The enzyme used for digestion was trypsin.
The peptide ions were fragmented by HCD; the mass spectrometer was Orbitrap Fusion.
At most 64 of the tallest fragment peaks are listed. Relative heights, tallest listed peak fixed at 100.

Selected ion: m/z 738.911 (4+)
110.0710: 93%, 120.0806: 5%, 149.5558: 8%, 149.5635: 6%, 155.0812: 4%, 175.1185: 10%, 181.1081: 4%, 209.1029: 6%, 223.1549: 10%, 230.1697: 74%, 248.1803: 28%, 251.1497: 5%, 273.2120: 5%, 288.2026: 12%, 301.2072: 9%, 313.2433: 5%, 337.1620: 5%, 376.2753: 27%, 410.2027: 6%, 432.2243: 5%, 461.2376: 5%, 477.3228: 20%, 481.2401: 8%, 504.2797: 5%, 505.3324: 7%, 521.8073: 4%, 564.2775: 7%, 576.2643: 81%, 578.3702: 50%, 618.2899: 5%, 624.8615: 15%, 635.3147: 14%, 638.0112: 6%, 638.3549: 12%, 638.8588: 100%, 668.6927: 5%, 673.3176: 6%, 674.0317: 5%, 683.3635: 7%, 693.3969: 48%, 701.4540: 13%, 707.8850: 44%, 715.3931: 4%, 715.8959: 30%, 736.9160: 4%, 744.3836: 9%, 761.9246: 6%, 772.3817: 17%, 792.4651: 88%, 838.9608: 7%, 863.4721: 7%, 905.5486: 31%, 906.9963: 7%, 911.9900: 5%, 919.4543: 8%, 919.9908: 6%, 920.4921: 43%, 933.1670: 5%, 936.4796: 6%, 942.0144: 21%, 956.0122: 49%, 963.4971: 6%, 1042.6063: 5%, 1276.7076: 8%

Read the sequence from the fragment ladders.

Precursor m/z 738.911 at 4+ works out to 2951.615 Da neutral mass.

y-ion series, C-terminus onward, starting at 19.018 (water plus a proton):
y1 376.2753: +357.2575 = K(+229.16)
y2 477.3228: +101.0475 = T
y3 578.3702: +101.0474 = T
y4 693.3969: +115.0267 = D
y5 792.4651: +99.0682 = V
y6 905.5486: +113.0835 = L/I
y7 1042.6063: +137.0577 = H
Between the last y ion and the whole peptide (MH+): 1910.02 = a stretch that the mass alone does not identify

The b-ion series, read from the N-terminus, with a start of 1.007 (one proton):
b1 301.2072: +300.1999 = A with the terminal +229.16
b2 461.2376: +160.0304 = C(+57.02)
b3 576.2643: +115.0267 = D
b4 673.3176: +97.0533 = P
b5 772.3817: +99.0641 = V
b6 919.4543: +147.0726 = F
b7 1276.7076: +357.2533 = K(+229.16)

The complement of y 1042.6063 lies 634.32 from b 1276.7076: a stretch that the mass alone does not identify

So far the sequence reads (+229.16)-AC(+57.02)DPVFK(+229.16)<gap 634.32>HLVDTTK(+229.16), with masses in place of the unread parts. I and L are not distinguished.

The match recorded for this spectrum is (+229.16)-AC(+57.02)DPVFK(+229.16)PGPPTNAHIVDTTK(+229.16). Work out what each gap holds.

634.32: PGPPTNA, 634.307 by calculation
Total: 2951.615 Da calculated, 2951.615 Da from the precursor.

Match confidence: almost certain, 99%
Marked peaks: 376.2753 [y1]; 477.3228 [y2]; 578.3702 [y3]; 693.3969 [y4]; 792.4651 [y5]; 905.5486 [y6]; 1042.6063 [y7]; 521.8073 [y7++]; 761.9246 [y12++]; 838.9608 [y14++]; 301.2072 [b1]; 461.2376 [b2]; 576.2643 [b3]; 673.3176 [b4]; 772.3817 [b5]; 919.4543 [b6]; 1276.7076 [b7]; 638.8588 [b7++]; 715.8959 [b9++]; 863.4721 [b12++]; 920.4921 [b13++]; 956.0122 [b14++]; 683.3635 [b15+++]; 273.2120 [a1]; 155.0812 [int PG]; 181.1081 [int AH-CO]; 209.1029 [int AH]; 223.1549 [int HI-CO]; 251.1497 [int HI]; 410.2027 [int PPTN]; 481.2401 [int PPTNA]; 505.3324 [int FK(+229.16)]; 564.2775 [int PGPPTN]; 701.4540 [int PVFK(+229.16)]; 110.0710 [immonium H]; 120.0806 [immonium F]; 230.1697 [cleaved tag]